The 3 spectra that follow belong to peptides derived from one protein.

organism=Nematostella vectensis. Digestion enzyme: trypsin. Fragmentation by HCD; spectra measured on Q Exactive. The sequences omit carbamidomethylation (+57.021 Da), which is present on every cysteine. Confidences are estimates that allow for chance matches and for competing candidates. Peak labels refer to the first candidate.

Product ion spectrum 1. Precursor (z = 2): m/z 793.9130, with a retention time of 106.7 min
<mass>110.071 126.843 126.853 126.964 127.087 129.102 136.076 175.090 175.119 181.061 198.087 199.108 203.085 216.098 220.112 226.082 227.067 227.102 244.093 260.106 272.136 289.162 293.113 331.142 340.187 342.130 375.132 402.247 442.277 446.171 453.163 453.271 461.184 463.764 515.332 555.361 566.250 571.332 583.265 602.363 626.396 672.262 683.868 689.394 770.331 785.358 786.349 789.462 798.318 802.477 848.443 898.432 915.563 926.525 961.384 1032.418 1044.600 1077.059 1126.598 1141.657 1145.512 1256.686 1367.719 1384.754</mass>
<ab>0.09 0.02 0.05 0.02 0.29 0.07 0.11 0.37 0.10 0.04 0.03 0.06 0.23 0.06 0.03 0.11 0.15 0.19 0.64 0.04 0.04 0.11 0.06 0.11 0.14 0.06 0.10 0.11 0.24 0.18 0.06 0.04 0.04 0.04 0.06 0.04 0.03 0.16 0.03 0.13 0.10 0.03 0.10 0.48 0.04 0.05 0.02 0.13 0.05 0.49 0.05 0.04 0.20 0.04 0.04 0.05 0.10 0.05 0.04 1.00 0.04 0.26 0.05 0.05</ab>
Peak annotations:
m/z 175.119: y1
m/z 289.162: y2
m/z 402.247: y3
m/z 515.332: y4
m/z 602.363: y5
m/z 689.394: y6
m/z 802.477: y7
m/z 915.563: y8
m/z 1044.600: y9
m/z 1141.657: y10
m/z 571.332: y10 2+
m/z 1256.686: y11
m/z 1384.754: y12
m/z 203.085: b2
m/z 331.142: b3
m/z 446.171: b4
m/z 672.262: b6
m/z 785.358: b7
m/z 898.432: b8
m/z 272.136: y2-NH3
m/z 1367.719: y12-NH3
m/z 683.868: y12-H2O 2+
m/z 175.090: a2
m/z 199.108: internal PE-CO
m/z 216.098: internal QD-CO
m/z 227.102: internal PE
m/z 244.093: internal QD
m/z 260.106: internal MQ
m/z 340.187: internal PEI
m/z 342.130: internal DPE
m/z 375.132: internal MQD
m/z 453.271: internal PEIL
Top hit: AMQDPEILSSIINR
P(correct): 99%

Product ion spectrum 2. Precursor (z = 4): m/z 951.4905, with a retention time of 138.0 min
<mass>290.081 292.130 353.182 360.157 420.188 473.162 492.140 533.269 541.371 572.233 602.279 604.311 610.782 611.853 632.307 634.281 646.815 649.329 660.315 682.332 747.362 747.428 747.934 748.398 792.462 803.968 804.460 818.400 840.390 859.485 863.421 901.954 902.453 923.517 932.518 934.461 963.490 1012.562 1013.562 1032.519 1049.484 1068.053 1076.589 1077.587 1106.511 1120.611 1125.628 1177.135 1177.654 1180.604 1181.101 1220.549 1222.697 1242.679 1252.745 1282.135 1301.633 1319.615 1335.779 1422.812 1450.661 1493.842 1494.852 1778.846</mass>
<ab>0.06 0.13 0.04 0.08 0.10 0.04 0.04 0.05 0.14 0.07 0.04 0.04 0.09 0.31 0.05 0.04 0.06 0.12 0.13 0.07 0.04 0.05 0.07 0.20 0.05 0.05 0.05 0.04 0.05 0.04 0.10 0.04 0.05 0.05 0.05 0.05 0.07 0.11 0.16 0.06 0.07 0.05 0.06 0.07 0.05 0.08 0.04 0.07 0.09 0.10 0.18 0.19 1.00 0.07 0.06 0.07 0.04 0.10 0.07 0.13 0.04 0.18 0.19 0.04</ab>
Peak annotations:
m/z 541.371: y5
m/z 792.462: y7
m/z 1012.562: y9
m/z 1125.628: y10
m/z 1222.697: y11
m/z 611.853: y11 2+
m/z 1335.779: y12
m/z 1422.812: y13
m/z 1493.842: y14
m/z 747.428: y14 2+
m/z 803.968: y15 2+
m/z 1013.562: y18 2+
m/z 1120.611: y20 2+
m/z 1177.135: y21 2+
m/z 1242.679: y22 2+
m/z 649.329: b6
m/z 748.398: b7
m/z 863.421: b8
m/z 934.461: b9
m/z 1049.484: b10
m/z 1106.511: b11
m/z 1220.549: b12
m/z 610.782: b12 2+
m/z 1319.615: b13
m/z 660.315: b13 2+
m/z 1450.661: b14
m/z 859.485: y16-NH3 2+
m/z 923.517: y17-NH3 2+
m/z 632.307: b6-NH3
m/z 602.279: b12-NH3 2+
m/z 1301.633: b13-H2O
m/z 1282.135: b24-H2O 2+
m/z 292.130: internal YQ
m/z 360.157: internal MLD
m/z 420.188: internal YQQ
m/z 533.269: internal YQQI
m/z 682.332: internal PLGYNH
m/z 747.934: y14 2+ isotope
m/z 1494.852: y14 isotope
Top hit: SKGNYVVDADGNVMLDVYQQIASIPLGYNHPALLK
P(correct): 99%

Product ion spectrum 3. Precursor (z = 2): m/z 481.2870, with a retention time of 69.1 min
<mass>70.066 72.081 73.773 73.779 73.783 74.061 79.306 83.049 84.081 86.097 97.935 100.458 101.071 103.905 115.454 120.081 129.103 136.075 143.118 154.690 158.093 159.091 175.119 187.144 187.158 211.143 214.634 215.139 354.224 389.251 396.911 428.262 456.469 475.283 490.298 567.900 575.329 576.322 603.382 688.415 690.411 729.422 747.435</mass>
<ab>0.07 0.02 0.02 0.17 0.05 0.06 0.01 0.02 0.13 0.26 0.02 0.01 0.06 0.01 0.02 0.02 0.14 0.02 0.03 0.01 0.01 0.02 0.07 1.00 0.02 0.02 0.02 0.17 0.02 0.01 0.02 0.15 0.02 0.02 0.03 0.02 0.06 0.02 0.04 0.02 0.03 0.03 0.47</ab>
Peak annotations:
m/z 175.119: y1
m/z 389.251: y3
m/z 490.298: y4
m/z 603.382: y5
m/z 690.411: y6
m/z 747.435: y7
m/z 215.139: b2
m/z 158.093: y1-NH3
m/z 729.422: y7-H2O
m/z 74.061: a1
m/z 187.144: a2
m/z 86.097: imm. L/I
Top hit: TLGSLTLTR
P(correct): 99%

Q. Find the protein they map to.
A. (S)-3-amino-2-methylpropionate transaminase (NEMVEDRAFT_v1g227385, A7SPT6).

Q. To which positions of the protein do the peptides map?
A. SKGNYVVDADGNVMLDVYQQIASIPLGYNHPALLK (35-69), AMQDPEILSSIINR (70-83), TLGSLTLTR (176-184).

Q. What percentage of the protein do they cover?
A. They cover 58 of 463 residues (13%).